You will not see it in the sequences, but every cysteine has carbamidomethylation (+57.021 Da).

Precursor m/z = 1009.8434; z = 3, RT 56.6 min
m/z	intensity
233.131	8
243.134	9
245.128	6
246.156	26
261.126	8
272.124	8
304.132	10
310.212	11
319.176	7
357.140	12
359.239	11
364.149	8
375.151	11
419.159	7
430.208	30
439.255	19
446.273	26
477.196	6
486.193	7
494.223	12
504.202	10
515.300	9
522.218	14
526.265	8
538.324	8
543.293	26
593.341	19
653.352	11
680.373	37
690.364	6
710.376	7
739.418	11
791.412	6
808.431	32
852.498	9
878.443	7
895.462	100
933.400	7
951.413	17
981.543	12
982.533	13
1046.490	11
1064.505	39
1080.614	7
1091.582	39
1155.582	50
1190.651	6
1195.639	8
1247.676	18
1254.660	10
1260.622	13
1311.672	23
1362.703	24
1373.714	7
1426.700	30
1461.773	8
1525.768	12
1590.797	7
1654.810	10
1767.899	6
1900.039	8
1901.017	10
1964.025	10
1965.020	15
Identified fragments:
- 233.131: int M[Oxidation]L-CO
- 243.134: int LE
- 245.128: int FP
- 246.156: y2
- 261.126: int M[Oxidation]L
- 272.124: int VDG
- 304.132: int GVM[Oxidation]
- 310.212: int LPV
- 357.140: b4-H2O
- 359.239: y3
- 364.149: int SEF
- 375.151: b4
- 419.159: int DGVM[Oxidation]
- 430.208: int PFGQ
- 439.255: int PVLE
- 446.273: y4
- 494.223: a5
- 522.218: b5
- 538.324: int PVLEV
- 543.293: int PFGQL
- 593.341: y5
- 653.352: int PVLEVD
- 680.373: y6
- 791.412: y7-NH3
- 808.431: y7
- 878.443: y8-NH3
- 895.462: y8
- 951.413: b9
- 1046.490: b10-H2O
- 1064.505: b10
- 1091.582: y10-CH4SO
- 1155.582: y10
- 1190.651: y11-CH4SO
- 1247.676: y12-CH4SO
- 1254.660: y11
- 1260.622: b12
- 1311.672: y12
- 1362.703: y13-CH4SO
- 1373.714: b13
- 1426.700: y13
- 1461.773: y14-CH4SO
- 1525.768: y14
- 1654.810: y15
- 1767.899: y16
- 1964.025: y18
- 1965.020: y18 iso1
Peptide: ASSEFPFGQLPVLEVDGVM[Oxidation]LSQSFSIAR 99%
Calculated mass: 3026.5059 Da
Precursor error: +0.8 ppm
Intensity explained: 85%
Backbone bonds with an ion: 18 of 27
Stretches of unproven order: A1-E4, P6-Q9, P11-V12, M19-L20, A27-R28

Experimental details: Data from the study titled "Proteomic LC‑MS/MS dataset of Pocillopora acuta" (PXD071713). Organism(s): Pocillopora acuta. Sample details: material: whole larvae (pool of 10); time: planula larva. The protease used was trypsin. Run on Q Exactive HF, fragmented with HCD.